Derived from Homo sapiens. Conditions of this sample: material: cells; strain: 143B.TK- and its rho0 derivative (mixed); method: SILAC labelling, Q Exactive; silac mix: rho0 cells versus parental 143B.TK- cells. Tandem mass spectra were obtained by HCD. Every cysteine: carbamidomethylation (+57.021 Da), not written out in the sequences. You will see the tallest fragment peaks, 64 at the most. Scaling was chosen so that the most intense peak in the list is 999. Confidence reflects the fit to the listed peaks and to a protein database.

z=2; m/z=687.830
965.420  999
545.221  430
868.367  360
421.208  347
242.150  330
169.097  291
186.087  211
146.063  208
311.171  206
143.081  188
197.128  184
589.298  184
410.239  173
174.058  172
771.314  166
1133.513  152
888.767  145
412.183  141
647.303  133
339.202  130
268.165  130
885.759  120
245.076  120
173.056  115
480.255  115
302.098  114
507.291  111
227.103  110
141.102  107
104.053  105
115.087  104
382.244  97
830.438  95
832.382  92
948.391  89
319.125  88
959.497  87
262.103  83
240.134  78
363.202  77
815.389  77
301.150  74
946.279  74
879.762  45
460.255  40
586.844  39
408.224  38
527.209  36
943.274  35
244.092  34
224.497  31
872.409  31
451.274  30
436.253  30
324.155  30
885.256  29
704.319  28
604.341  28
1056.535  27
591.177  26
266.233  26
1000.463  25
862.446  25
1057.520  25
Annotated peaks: 262.103 [y2 +QD], 319.125 [y3 +G], 545.221 [y5 +PE], 771.314 [y7 +PE], 868.367 [y8 +P], 965.420 [y9 +P], 1133.513 [y11 +PA], 143.081 [b2 +AA], 242.150 [b3 +V], 339.202 [b4 +P], 410.239 [b5 +A], 507.291 [b6 +P], 604.341 [b7 +P], 830.438 [b9 +PE], 1056.535 [b11 +PE], 244.092 [y2-H2O], 245.076 [y2-NH3], 302.098 [y3-NH3], 527.209 [y5-H2O], 948.391 [y9-NH3], 115.087 [a2], 382.244 [a5], 141.102 [PA-CO internal], 169.097 [PA internal], 186.087 [GQ internal], 197.128 [VP internal], 227.103 [PE internal], 268.165 [AVP internal], 324.155 [PPE internal], 363.202 [PAPP internal], 412.183 [PEGQ internal], 421.208 [PPPE internal], 460.255 [PAPPP internal], 589.298 [PAPPPE internal], 647.303 [PPPEPE internal]
Call: AAVPAPPPEPEGQD - 0.99
PTMs: none | Intensity explained: 74% | Bond coverage: 9 of 13 | Source protein: Biorientation of chromosomes in cell division protein 1 (BOD1, Q96IK1) | Position in protein: 163-176 | Taxon: Homo sapiens | Residues whose order the peaks leave open: P8-E9, P10-E11, Q13-D14